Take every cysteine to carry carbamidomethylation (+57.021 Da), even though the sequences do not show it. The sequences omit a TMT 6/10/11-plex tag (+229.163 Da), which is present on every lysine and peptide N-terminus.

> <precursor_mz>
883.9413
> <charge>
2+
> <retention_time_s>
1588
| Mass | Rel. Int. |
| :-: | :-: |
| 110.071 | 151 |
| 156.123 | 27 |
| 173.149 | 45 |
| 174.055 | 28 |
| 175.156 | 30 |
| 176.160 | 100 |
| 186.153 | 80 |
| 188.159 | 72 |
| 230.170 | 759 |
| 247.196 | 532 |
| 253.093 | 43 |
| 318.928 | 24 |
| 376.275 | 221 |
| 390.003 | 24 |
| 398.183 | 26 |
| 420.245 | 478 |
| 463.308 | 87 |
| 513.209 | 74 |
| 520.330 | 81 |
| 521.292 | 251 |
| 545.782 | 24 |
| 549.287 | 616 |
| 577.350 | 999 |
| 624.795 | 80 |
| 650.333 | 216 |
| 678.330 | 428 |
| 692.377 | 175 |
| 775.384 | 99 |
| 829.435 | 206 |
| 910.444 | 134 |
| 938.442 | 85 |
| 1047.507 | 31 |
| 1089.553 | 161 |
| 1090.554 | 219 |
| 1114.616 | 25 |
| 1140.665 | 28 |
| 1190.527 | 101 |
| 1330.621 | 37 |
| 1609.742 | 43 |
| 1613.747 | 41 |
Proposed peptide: W(+3.99)EEPYHDGGSK (highly likely, 90%)
PTMs: oxidation to kynurenine on W1
Theoretical neutral mass: 1765.8677 Da
Matched intensity: 80%
Protein: Titin (Ttn, A2ASS6)
Location: 30650-30660
Organism: Mus musculus
Precursor neutral mass: 1765.868 Da
Residues the ladder does not order: none
What each peak is: 376.275 [y1], 463.308 [y2], 520.330 [y3], 577.350 [y4], 692.377 [y5], 829.435 [y6], 1089.553 [y8], 420.245 [b1], 549.287 [b2], 678.330 [b3], 775.384 [b4], 938.442 [b5], 1190.527 [b7], 1330.621 [y10-NH3], 521.292 [a2], 650.333 [a3], 253.093 [internal HD], 398.183 [internal PYH], 513.209 [internal PYHD], 110.071 [immonium H], 230.170 [intact tag], 1090.554 [y8 iso1]

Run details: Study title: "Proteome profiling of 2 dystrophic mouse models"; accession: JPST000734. Organism of origin: Mus musculus. Digestion: trypsin. Acquisition: HCD on Q Exactive.